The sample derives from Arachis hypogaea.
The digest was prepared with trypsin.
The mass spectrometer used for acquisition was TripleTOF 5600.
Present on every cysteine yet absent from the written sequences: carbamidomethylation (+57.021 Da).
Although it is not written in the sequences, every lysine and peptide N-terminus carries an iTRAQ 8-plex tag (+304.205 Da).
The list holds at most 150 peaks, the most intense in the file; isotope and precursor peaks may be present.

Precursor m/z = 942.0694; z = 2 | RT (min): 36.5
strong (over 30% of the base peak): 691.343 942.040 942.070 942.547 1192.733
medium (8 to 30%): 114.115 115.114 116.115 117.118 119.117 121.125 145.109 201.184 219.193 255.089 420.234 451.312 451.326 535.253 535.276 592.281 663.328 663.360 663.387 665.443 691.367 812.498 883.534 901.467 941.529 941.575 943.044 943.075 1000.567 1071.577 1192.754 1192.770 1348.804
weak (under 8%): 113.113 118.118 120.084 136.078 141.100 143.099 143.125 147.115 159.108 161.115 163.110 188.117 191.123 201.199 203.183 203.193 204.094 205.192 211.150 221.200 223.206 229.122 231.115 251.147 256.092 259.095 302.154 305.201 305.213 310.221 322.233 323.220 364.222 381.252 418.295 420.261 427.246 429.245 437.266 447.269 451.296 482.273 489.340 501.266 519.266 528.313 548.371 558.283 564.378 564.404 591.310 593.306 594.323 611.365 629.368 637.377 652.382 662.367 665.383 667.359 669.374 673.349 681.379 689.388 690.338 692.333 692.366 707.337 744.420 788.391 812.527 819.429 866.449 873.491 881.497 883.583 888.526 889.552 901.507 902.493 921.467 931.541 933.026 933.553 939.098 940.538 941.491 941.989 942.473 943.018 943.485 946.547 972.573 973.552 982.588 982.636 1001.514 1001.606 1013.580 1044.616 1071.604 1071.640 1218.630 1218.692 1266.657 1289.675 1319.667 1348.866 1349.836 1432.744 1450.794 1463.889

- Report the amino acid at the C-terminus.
  Lysine, symbol K.

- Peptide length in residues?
  Peptide length = 12 residues.

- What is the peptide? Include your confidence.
  DDGVPLVAFTLK (prob. 99%)

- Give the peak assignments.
  663.36	a4
592.28	b3
691.37	b4
535.28	b2
420.23	b1
451.31	y1
116.12	tag reporter
114.12	tag reporter
1192.75	y8
117.12	tag reporter
115.11	tag reporter
119.12	tag reporter
1000.57	b7
665.44	y3
692.37	b4 M+1
118.12	tag reporter
305.21	whole tag
113.11	tag reporter
901.51	b6
812.53	y4
1463.89	y11
1218.69	b9
564.40	y2
972.57	a7
933.55	precursor-NH3++
673.35	b4-H2O
1071.60	b8
381.25	PLVA internal
548.37	y7++
1348.87	y10
629.37	PLVAFT internal
982.64	y6

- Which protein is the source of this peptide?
  Glutamate decarboxylase (Ahy_A03g011260, A0A445DQ85), residues 370 to 381 (shared; other genes: 1).

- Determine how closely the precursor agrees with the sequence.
  By calculation the m/z is 942.0585, which means an error of +11.5 ppm.

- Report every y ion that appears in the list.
  y1, y2, y3, y4, y6, y7, y8, y10 and y11.